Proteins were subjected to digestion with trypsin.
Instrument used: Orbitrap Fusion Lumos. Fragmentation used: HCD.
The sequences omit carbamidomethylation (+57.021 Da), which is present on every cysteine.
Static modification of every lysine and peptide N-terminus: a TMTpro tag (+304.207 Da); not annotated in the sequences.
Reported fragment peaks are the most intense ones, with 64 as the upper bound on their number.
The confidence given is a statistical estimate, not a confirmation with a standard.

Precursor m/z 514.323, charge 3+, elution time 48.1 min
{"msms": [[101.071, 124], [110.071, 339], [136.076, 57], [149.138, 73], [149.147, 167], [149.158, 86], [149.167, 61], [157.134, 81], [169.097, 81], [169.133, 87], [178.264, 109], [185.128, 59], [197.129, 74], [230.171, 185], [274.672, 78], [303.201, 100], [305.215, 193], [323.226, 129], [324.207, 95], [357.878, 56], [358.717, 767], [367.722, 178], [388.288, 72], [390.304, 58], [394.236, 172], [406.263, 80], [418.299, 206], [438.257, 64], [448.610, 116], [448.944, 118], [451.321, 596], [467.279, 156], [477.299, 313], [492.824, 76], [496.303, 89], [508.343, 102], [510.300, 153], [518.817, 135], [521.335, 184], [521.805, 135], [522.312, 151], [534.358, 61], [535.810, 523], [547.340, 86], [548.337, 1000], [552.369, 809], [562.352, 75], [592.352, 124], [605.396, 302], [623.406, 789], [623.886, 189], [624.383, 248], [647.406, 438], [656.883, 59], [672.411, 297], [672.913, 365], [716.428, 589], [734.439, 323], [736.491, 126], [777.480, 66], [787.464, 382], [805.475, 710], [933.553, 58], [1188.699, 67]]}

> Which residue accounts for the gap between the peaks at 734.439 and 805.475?
The difference is 71.036, which corresponds to alanine (A), residue mass 71.037.

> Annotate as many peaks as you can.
[(451.321, "y1 +K"), (552.369, "y2 +T"), (623.406, "y3 +A"), (736.491, "y4 +I"), (406.263, "b1 +T"), (477.299, "b2 +A"), (548.337, "b3 +A"), (647.406, "b4 +V"), (734.439, "b5 +S"), (805.475, "b6 +A"), (534.358, "y2-H2O"), (605.396, "y3-H2O"), (303.201, "y3-H2O 2+"), (716.428, "b5-H2O"), (787.464, "b6-H2O"), (777.480, "a6"), (157.134, "internal AI-CO"), (185.128, "internal AI"), (305.215, "cleaved tag")]

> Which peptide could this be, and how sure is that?
1. TAAVSAIATK	99%

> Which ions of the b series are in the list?
b1, b2, b3, b4, b5 and b6.